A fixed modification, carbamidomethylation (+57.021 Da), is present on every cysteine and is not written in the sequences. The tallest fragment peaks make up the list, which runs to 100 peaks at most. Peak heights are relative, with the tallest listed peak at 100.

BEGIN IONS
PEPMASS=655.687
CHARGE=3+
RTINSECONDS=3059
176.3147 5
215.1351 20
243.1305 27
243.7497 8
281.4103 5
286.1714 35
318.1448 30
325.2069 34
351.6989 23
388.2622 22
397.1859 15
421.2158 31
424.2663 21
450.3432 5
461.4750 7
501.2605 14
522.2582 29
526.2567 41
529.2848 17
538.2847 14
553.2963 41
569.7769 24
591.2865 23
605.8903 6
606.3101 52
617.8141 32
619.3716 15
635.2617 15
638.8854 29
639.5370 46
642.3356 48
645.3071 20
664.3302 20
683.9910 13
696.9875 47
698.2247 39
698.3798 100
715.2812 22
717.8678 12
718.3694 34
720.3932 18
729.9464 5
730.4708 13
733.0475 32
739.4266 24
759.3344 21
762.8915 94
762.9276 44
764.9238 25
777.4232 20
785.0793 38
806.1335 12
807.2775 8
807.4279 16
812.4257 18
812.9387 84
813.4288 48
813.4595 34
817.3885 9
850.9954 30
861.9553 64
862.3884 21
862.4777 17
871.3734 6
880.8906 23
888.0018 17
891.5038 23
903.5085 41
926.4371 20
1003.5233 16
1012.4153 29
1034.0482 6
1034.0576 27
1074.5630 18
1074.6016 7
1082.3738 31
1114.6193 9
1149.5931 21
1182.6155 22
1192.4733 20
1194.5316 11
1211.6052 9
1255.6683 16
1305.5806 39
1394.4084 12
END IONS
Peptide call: EIVVEAIHAGLECGVIGAK
Posterior probability: 90%
Alternatives: none in contention
PTMs: only the fixed ones
Monoisotopic mass: 1964.0401 Da
Share of listed intensity explained: 22%
Bond coverage: 8 of 18
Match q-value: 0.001
From protein: Peptidase M20 dimerisation domain-containing protein (NEF87_000640, A0ABY6HLH0)
Location: 438-456
Organism: Candidatus Lokiarchaeum
Assigned peaks: 215.14 a2; 243.13 b2; 388.26 y4; 606.31 y12++; 698.38 y14++; 762.89 y15++; 812.43 y16++; 861.96 y17++; 891.50 b8; 1003.52 y10; 1074.56 y11; 1114.62 b11-H2O; 1211.61 y12

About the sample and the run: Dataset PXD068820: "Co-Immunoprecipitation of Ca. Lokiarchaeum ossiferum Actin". Organism: Candidatus Lokiarchaeum ossiferum. Sample details: material: formaldehyde-crosslinked cell lysate; treatment: IgG beads (control); extract: immunoprecipitation, on-bead digest. Protease: trypsin. Acquired on timsTOF HT.